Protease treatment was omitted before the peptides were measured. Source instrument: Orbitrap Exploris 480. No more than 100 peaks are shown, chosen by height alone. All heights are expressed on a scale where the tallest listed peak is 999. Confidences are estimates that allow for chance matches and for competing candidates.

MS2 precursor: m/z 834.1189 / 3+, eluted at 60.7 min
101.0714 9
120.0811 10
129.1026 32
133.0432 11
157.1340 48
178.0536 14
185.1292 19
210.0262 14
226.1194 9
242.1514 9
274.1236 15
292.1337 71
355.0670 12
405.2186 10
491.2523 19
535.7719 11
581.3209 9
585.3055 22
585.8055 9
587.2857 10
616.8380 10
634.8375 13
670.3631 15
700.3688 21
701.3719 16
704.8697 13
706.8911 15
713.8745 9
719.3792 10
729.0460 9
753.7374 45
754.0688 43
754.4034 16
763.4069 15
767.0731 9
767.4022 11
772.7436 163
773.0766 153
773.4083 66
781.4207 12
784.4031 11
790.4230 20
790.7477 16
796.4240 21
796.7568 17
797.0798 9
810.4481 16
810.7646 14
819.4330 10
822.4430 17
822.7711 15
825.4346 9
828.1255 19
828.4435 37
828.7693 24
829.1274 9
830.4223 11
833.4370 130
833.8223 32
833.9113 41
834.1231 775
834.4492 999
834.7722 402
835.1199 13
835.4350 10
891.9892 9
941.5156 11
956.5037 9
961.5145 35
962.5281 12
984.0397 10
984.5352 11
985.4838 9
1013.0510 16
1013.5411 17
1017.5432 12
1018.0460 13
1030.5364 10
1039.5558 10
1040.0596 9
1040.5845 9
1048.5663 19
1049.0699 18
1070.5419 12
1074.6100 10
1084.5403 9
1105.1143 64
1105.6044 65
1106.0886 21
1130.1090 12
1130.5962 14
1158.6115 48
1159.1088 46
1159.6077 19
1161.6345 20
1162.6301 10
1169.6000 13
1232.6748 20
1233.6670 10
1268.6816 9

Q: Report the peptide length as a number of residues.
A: A total of 23 residues.

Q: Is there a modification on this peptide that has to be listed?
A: Affirmative: carbamidomethylation on C6 and carbamidomethylation on C22.

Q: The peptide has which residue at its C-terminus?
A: Leucine or isoleucine, written L/I.

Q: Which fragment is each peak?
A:
- imm(Q), 101.0714
- imm(C(cam)), 133.0432
- a_2, 157.1340
- b_2, 185.1292
- int. PQ, 226.1194
- b_3, 242.1514
- y_2-H2O, 274.1236
- y_2, 292.1337
- y_3, 405.2186
- b_10²⁺, 535.7719
- y_10²⁺, 581.3209
- b_11²⁺, 585.3055
- b_11²⁺ iso1, 585.8055
- y_11²⁺, 616.8380
- b_12²⁺, 634.8375
- b_13²⁺, 670.3631
- b_14-H2O²⁺, 704.8697
- b_14²⁺, 713.8745
- y_6, 719.3792
- y_20³⁺, 753.7374
- y_20³⁺ iso1, 754.0688
- y_20³⁺ iso2, 754.4034
- y_21³⁺, 772.7436
- y_21³⁺ iso1, 773.0766
- y_21³⁺ iso2, 773.4083
- parent-NH3³⁺, 828.4435
- parent³⁺, 834.1231
- y_8, 961.5145
- b_19²⁺, 984.0397
- b_19²⁺ iso1, 984.5352
- y_18²⁺, 1017.5432
- y_18²⁺ iso1, 1018.0460
- b_20-H2O²⁺, 1039.5558
- b_20-H2O²⁺ iso1, 1040.0596
- b_20²⁺, 1048.5663
- b_20²⁺ iso1, 1049.0699
- b_10, 1070.5419
- y_9, 1074.6100
- b_21²⁺, 1105.1143
- y_20²⁺, 1130.1090
- y_21²⁺, 1158.6115
- y_21²⁺ iso1, 1159.1088
- y_21²⁺ iso2, 1159.6077
- y_10, 1161.6345
- y_10 iso1, 1162.6301
- b_11, 1169.6000
- y_11, 1232.6748
- b_12, 1268.6816

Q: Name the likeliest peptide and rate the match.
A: AIGPQC[Carbamidomethyl]SKVEVVASLKNGKEIC[Carbamidomethyl]L [firm]